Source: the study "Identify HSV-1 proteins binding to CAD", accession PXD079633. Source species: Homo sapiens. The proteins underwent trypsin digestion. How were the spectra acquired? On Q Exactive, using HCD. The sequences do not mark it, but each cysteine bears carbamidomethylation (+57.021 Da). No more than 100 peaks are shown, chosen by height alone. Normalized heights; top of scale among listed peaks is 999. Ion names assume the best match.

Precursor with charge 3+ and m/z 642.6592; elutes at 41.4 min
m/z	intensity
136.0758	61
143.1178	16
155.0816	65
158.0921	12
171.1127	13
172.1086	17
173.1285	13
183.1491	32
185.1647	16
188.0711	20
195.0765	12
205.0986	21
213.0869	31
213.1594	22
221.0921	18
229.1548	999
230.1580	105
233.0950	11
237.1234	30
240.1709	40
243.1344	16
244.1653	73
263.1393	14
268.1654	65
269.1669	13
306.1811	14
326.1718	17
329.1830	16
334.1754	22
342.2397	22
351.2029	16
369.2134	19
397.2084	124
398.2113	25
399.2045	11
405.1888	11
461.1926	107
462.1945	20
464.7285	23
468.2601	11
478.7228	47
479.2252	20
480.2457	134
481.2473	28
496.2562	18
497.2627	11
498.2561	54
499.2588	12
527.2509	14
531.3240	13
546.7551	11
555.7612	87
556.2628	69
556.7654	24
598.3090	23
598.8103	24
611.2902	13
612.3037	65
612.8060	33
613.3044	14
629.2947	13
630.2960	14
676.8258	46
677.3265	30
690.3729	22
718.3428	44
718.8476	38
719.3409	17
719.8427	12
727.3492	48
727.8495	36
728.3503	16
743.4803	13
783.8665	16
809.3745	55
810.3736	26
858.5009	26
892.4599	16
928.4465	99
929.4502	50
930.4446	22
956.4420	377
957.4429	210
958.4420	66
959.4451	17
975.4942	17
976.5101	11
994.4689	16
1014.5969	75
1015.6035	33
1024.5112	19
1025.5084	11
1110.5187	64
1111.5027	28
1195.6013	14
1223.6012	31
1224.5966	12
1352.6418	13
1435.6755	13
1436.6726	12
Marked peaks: y2 at 229.1548 | b9 at 956.4420 | b9 13C at 957.4429 | int PGLE at 397.2084 | b4 at 461.1926 | y2 13C at 230.1580 | a9 at 928.4465 | b11++ at 555.7612 | b11++ 13C at 556.2628 | b9 13C2 at 958.4420 | b12++ at 612.3037 | int PGL at 268.1654 | int PG at 155.0816 | b11 at 1110.5187 | b8 at 809.3745 | int PGLET at 498.2561 | a9 13C at 929.4502 | b14++ at 727.3492 | b9++ at 478.7228 | b13++ at 676.8258 | b14-H2O++ at 718.3428 | b14-H2O++ 13C at 718.8476 | b14++ 13C at 727.8495 | b12++ 13C at 612.8060 | b12 at 1223.6012 | b13++ 13C at 677.3265 | b8 13C at 810.3736 | int PGLE 13C at 398.2113 | b11++ 13C2 at 556.7654 | y3 at 342.2397 | int GF at 205.0986 | b4 13C at 462.1945 | b9++ 13C at 479.2252 | int PPPGF at 496.2562 | b9 13C3 at 959.4451 | int GL-CO at 143.1178 | int LE at 243.1344 | b14++ 13C2 at 728.3503 | b15-H2O++ at 783.8665 | b12++ 13C2 at 613.3044 | b10++ at 527.2509 | a12 at 1195.6013 | int GL at 171.1127 | b14-H2O at 1435.6755 | int PGL 13C at 269.1669 | b13 at 1352.6418 | int PGLETM at 629.2947 | int PGLET 13C at 499.2588 | b12 13C at 1224.5966 | b14-H2O 13C at 1436.6726 | int PPPGF 13C at 497.2627 | b11-H2O++ at 546.7551 | int PPGF at 399.2045 | b8++ at 405.1888 | int TM at 233.0950
Interpretation: CGSRPPPGFPGLETMLPL
Estimated confidence: 0.99
Modifications: only the fixed ones; Chemical formula: C86H136N22O24S2; Calculated monoisotopic mass: 1924.9539 Da; Precursor mass error: +1.0 ppm; Explained intensity: 75%; Backbone bonds with an ion: 10 of 17; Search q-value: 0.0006; Protein: Multifunctional protein CAD (CAD, P27708); Protein's organism: Homo sapiens; Cleavage: one end was not made by the enzyme; Order not fixed by the main ion series: C1-R4, P5-G8, P17-L18